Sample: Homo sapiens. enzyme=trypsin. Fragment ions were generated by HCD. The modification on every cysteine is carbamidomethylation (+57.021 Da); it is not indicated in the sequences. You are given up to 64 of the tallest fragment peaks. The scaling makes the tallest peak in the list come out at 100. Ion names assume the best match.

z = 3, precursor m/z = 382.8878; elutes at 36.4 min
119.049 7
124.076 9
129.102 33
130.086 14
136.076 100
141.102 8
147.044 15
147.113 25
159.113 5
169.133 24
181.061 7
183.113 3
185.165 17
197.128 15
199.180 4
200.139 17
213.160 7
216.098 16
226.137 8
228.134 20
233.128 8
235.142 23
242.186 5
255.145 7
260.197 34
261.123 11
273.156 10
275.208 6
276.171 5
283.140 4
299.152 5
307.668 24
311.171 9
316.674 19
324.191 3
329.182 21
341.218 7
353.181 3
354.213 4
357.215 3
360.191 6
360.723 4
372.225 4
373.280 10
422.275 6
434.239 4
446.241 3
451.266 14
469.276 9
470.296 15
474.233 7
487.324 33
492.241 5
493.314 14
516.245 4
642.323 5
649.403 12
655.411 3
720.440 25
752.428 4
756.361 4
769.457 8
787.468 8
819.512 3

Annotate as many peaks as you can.
m/z 147.11: y1+ +K
m/z 260.20: y2+ +L
m/z 373.28: y3+ +I
m/z 487.32: y4+ +N
m/z 787.47: y7+ +NSV
m/z 261.12: b2+ +YP
m/z 360.19: b3+ +V
m/z 474.23: b4+ +N
m/z 129.10: y1-H2O+
m/z 130.09: y1-NH3+
m/z 242.19: y2-H2O+
m/z 470.30: y4-NH3+
m/z 655.41: y6-H2O+
m/z 769.46: y7-H2O+
m/z 642.32: b6-H2O+
m/z 756.36: b7-H2O+
m/z 233.13: a2+
m/z 446.24: a4+
m/z 311.17: int PVN
m/z 341.22: int NIL
m/z 136.08: immonium Y

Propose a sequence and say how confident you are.
YPVNSVNILK
Confidence: 0.99
Further peaks fit a co-eluting peptide: SQLVAGVAFKK, charge 3, m/z 383.23; its peaks: b2+ 216.10, y2+ 275.21, b3+ 329.18, y3+ 422.28, y4+ 493.31, y6+ 649.40, y7+ 720.44, y8+ 819.51